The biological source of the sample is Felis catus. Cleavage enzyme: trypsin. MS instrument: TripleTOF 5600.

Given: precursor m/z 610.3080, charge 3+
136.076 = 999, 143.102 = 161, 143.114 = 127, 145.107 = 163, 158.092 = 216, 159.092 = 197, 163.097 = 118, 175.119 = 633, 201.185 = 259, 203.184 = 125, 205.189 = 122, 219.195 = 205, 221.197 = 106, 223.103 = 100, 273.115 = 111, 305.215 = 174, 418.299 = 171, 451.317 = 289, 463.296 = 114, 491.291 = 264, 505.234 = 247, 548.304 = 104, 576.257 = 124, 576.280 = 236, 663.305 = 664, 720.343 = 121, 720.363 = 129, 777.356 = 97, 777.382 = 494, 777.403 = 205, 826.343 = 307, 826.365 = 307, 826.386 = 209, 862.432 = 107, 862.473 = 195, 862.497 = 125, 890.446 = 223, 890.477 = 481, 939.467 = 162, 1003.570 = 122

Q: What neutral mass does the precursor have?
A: 1827.902 Da, i.e. (m/z − 1.00728) × 3.

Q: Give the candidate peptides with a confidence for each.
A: [iTRAQ8plex]-WGGDGLLYSASQDR
Conf.: confident
Close rivals: none in contention

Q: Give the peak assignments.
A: 175.119 y1, 505.234 y4, 576.280 y5, 663.305 y6, 826.365 y7, 939.467 y8, 491.291 b1, 548.304 b2, 720.363 b4, 777.382 b5, 890.477 b6, 1003.570 b7, 158.092 y1-NH3, 273.115 y2-NH3, 463.296 a1, 862.473 a6, 136.076 imm Y, 159.092 imm W, 305.215 whole tag

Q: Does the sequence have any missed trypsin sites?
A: No site was missed.

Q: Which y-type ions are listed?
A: y1, y4, y5, y6, y7 and y8.